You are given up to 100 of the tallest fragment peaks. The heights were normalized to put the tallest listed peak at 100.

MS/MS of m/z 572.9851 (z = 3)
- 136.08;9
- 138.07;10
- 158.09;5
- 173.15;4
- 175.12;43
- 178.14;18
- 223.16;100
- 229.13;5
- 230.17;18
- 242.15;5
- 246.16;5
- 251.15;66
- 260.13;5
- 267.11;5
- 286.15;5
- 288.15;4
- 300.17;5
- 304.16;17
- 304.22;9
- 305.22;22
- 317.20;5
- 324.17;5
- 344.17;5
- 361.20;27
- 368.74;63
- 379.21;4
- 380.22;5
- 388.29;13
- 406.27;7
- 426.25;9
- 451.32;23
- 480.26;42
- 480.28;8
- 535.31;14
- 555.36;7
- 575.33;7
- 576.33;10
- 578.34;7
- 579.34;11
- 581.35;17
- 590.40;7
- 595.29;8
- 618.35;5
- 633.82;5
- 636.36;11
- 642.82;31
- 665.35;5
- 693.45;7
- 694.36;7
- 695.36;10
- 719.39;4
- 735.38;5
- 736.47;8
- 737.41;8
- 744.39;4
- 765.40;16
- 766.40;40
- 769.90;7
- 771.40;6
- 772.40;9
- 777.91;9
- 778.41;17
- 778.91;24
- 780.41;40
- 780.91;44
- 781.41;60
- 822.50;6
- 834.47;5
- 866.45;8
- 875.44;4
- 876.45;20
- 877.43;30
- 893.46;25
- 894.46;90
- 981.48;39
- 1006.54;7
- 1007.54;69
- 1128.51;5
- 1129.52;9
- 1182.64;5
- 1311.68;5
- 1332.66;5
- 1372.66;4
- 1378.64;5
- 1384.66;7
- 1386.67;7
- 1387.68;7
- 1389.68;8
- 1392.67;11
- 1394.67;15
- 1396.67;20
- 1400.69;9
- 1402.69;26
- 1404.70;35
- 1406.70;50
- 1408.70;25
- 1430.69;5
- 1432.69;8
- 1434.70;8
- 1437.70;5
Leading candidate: [TMTpro]-TETTEDERK[TMTpro] (probable)
Cleavages seen: 8 of 8 | From protein: 1-phosphatidylinositol 3-phosphate 5-kinase (Pikfyve, Q9Z1T6) | Taxon: Mus musculus | Order not shown by the fragments: none
Marked peaks: 451.32: y1, 304.22: y2^2, 736.47: y3, 368.74: y3^2, 426.25: y4^2, 361.20: y6^3, 1182.64: y7, 1311.68: y8, 406.27: b1, 535.31: b2, 636.36: b3, 737.41: b4, 866.45: b5, 981.48: b6, 633.82: b8^2, 590.40: y2-NH3, 834.47: y4-NH3, 618.35: b3-H2O, 719.39: b4-H2O, 305.22: whole tag

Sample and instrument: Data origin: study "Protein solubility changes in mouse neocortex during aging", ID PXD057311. organism=Mus musculus. Sample conditions: run type: fraction series; material: neocortex; fraction: basic pH fraction 30. enzyme=trypsin. Note that the data were acquired on Orbitrap Exploris 480 with HCD fragmentation.